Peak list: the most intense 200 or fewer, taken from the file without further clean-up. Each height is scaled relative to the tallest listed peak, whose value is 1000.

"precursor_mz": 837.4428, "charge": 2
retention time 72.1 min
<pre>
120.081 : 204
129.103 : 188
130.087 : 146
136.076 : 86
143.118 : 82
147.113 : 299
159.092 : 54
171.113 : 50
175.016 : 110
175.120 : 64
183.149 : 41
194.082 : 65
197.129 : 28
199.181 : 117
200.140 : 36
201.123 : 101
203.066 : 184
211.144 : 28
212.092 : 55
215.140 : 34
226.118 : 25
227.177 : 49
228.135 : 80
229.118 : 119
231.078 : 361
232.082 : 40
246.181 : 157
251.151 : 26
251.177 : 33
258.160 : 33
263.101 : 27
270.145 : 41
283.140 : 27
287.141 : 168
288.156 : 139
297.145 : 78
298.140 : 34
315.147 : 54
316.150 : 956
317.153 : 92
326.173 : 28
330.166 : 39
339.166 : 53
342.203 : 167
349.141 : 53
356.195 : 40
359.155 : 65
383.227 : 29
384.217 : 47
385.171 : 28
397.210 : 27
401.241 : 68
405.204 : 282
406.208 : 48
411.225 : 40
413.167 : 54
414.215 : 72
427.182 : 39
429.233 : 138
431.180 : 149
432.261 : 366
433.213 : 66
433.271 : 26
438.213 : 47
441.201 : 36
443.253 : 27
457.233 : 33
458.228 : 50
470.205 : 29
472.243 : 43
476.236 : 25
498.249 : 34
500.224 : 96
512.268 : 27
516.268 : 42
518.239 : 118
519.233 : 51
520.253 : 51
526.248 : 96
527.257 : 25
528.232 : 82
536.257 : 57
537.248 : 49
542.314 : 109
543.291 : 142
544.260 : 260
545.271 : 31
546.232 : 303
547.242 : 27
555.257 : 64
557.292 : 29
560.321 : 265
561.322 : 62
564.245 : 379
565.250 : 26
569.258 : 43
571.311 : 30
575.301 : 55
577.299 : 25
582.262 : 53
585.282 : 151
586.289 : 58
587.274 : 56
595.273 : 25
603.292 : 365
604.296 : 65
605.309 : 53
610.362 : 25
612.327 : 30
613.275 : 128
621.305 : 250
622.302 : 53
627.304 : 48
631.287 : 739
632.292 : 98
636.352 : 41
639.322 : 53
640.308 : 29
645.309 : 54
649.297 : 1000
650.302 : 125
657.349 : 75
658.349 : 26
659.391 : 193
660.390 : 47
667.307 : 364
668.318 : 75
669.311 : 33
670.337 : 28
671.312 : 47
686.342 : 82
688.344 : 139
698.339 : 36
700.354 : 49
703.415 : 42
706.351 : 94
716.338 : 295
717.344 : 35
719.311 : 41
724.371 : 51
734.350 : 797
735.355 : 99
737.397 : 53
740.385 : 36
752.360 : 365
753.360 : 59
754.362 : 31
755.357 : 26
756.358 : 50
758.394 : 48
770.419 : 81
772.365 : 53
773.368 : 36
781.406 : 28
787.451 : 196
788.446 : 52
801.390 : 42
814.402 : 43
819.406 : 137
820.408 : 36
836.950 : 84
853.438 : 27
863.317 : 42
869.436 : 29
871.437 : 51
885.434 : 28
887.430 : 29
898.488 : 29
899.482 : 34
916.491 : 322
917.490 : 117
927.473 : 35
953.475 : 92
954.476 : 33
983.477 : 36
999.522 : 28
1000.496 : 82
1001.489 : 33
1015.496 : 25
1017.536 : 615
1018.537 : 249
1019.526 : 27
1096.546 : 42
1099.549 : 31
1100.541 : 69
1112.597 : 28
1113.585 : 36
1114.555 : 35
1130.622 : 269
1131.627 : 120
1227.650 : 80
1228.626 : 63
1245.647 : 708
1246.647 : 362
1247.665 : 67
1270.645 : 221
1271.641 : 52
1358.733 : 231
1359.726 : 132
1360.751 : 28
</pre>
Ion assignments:
| m/z | ion |
|---|---|
| 147.113 | y1 |
| 246.181 | y2 |
| 432.261 | y3 |
| 560.321 | y4 |
| 659.391 | y5 |
| 787.451 | y6 |
| 916.491 | y7 |
| 1017.536 | y8 |
| 1130.622 | y9 |
| 1245.647 | y10 |
| 1358.733 | y11 |
| 203.066 | b2 |
| 316.150 | b3 |
| 429.233 | b4 |
| 544.260 | b5 |
| 657.349 | b6 |
| 758.394 | b7 |
| 887.430 | b8 |
| 1015.496 | b9 |
| 1114.555 | b10 |
| 129.103 | y1-H2O |
| 130.087 | y1-NH3 |
| 543.291 | y4-NH3 |
| 770.419 | y6-NH3 |
| 999.522 | y8-H2O |
| 1113.585 | y9-NH3 |
| 1228.626 | y10-NH3 |
| 298.140 | b3-H2O |
| 411.225 | b4-H2O |
| 526.248 | b5-H2O |
| 740.385 | b7-H2O |
| 1096.546 | b10-H2O |
| 288.156 | a3 |
| 401.241 | a4 |
| 516.268 | a5 |
| 330.166 | N[Deamidated]LT internal |
| 342.203 | DII internal |
| 356.195 | QVQ internal |
| 359.155 | TEQ internal |
| 414.215 | VQW internal |
| 443.253 | IN[Deamidated]LT internal |
| 457.233 | DIIN[Deamidated] internal |
| 458.228 | TEQV internal |
| 472.243 | LTEQ internal |
| 159.092 | imm W |
| 317.153 | b3 13C |
| 561.322 | y4 13C |
| 658.349 | b6 13C |
| 660.390 | y5 13C |
| 917.490 | y7 13C |
| 1018.537 | y8 13C |
| 1131.627 | y9 13C |
| 1246.647 | y10 13C |
| 1359.726 | y11 13C |
Matches:
1. SDIIN[Deamidated]LTEQVQWVK - confident
Molecular formula: C75H120N18O25
Intensity explained: 39%
Stretches of unproven order: S1-D2

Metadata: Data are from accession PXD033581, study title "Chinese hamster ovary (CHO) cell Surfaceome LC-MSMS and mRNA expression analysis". The sample under study is from Cricetulus griseus. Conditions of this sample: strain: CHO cells; material: cells; extract: cell surface capture N-glycopeptides (biotin hydrazide, streptavidin, PNGaseF release). The peptides come from proteins digested with trypsin. The spectra were recorded on Q Exactive HF-X.